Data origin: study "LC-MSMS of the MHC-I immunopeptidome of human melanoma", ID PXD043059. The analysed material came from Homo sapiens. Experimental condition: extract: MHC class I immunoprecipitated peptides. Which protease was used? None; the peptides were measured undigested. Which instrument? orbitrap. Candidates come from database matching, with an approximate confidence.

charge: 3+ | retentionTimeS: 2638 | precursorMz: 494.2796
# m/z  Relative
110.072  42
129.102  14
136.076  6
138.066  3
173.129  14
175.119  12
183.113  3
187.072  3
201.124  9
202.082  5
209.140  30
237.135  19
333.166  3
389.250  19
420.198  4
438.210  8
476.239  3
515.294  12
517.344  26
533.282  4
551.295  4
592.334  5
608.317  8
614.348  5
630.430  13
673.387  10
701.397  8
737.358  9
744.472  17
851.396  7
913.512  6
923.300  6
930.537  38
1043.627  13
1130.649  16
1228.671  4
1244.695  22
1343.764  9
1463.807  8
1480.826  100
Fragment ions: {"110.07": "imm. H", "173.13": "int. SL-CO", "175.12": "y1", "183.11": "int. SL-H2O", "187.07": "int. GE", "201.12": "int. SL", "202.08": "int. NS", "209.14": "a2", "237.14": "b2", "333.17": "b3-H2O", "389.25": "y3", "420.20": "b4-H2O", "438.21": "b4", "517.34": "y4", "533.28": "b5-H2O", "551.30": "b5", "608.32": "b6", "630.43": "y5", "737.36": "b7", "744.47": "y6", "851.40": "b8", "913.51": "y8-NH3", "930.54": "y8", "1043.63": "y9", "1130.65": "y10", "1244.70": "y11", "1343.76": "y12", "1480.83": "prec"}
Candidate: HVNSLGENLKTLR, high, 99%
Elemental formula: C63H109N21O20; Mass error: +0.8 ppm; Intensity explained: 85%; Bonds covered: 11 of 12; Protein match: Interleukin-10 (IL10, P22301); Protein positions: 108-120; Precursor neutral mass: 1479.817 Da